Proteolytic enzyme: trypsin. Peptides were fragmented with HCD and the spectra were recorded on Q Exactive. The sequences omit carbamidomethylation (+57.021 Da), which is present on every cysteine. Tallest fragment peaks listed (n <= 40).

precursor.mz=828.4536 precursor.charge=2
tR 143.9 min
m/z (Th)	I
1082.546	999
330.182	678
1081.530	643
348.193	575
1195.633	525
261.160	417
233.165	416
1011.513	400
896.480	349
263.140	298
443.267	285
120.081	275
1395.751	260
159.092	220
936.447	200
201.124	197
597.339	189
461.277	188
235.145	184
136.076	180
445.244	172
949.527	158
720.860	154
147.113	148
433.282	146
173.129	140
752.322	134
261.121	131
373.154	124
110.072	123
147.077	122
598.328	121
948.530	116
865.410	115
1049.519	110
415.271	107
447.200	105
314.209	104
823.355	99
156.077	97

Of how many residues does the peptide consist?
15 amino acid residues.

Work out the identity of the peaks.
147.113 y1 +K; 597.339 y5; 896.480 y8 +GEI; 1011.513 y9 +D; 1082.546 y10 +A; 1195.633 y11 +I; 1395.751 y13 +SI; 261.160 b2 +IF; 348.193 b3 +S; 461.277 b4 +I; 314.209 y3-NH3; 330.182 b3-H2O; 443.267 b4-H2O; 233.165 a2; 433.282 a4; 173.129 SI-CO internal; 201.124 SI internal; 110.072 Imm-H; 120.081 Imm-F

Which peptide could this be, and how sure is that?
* IFSIIADGEIHEAIK, 99%

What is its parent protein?
Importin-5 (IPO5, A0A8V0XP15, Gallus gallus), residues 1100 to 1114.

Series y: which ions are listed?
y1, y5, y8, y9, y10, y11 and y13.

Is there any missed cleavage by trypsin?
No missed cleavages.

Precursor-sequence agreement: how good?
Taking 828.4538 as the calculated m/z, the error equals -0.2 ppm.